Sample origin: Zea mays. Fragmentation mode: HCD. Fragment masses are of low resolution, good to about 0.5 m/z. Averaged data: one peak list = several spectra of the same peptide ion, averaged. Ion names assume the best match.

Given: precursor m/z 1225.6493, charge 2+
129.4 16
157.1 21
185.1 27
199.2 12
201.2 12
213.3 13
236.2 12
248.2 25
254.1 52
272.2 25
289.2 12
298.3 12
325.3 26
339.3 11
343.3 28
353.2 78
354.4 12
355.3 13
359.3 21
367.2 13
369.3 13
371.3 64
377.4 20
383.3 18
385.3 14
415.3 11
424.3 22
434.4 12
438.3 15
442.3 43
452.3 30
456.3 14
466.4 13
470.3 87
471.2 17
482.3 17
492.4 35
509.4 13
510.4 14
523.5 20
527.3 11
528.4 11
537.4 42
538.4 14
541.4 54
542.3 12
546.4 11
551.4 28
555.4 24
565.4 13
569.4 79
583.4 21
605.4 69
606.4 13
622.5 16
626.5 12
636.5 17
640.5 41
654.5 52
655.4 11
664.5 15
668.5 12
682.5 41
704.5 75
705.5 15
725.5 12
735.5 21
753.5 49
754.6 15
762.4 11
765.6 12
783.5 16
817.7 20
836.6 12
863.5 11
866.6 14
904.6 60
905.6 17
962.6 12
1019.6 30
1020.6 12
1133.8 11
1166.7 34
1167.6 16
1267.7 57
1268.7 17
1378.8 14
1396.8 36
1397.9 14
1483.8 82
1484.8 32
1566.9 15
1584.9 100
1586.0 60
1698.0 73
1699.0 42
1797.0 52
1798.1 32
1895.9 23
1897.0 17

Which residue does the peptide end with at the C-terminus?
K, lysine.

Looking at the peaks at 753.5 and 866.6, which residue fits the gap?
The peaks are 113.1 apart, matching leucine or isoleucine (L/I) with residue mass 113.1.

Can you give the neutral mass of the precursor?
Take the m/z, subtract 1.00728, multiply what remains by 2, and you get 2449.284 Da.

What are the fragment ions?
1584.9,y14
1483.8,y13
704.5,y6
1698.0,y15
605.4,y5
1586.0,y14 M+1
904.6,y8
1267.7,y11
654.5,b7
254.1,a3
1797.0,y16
753.5,b8
1699.0,y15 M+1
537.4,b6-18
1396.8,y12
492.4,y4
1166.7,y10
1484.8,y13 M+1
1798.1,y16 M+1
1019.6,y9
185.1,b2
248.2,y2
555.4,b6
1895.9,y17
735.5,b8-18
359.3,y3-18
377.4,y3
817.7,y7
905.6,y8 M+1
636.5,b7-18
1897.0,y17 M+1
1268.7,y11 M+1
1167.6,y10 M+1
1566.9,y14-18
705.5,y6 M+1
754.6,b8 M+1
438.3,b5-18
456.3,b5
538.4,b6-18 M+1
866.6,b9
1397.9,y12 M+1
369.3,b4
606.4,y5 M+1
626.5,a7
1020.6,y9 M+1
725.5,a8
1133.8,y21^2
527.3,a6
655.4,b7 M+1

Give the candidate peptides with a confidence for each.
1. AIPSSVVVLTSETFDSIVLDETK (0.99)

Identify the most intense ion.
m/z 1584.9 corresponds to y14, i.e. the last 14 residues (TSETFDSIVLDETK), charge 1+.

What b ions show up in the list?
b2, b4, b5, b6, b7, b8 and b9.

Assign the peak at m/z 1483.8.
That's y13 at m/z 1483.8, in other words the last 13 residues (SETFDSIVLDETK), charge 1+.

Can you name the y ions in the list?
y2, y3, y4, y5, y6, y7, y8, y9, y10, y11, y12, y13, y14, y15, y16, y17 and y21.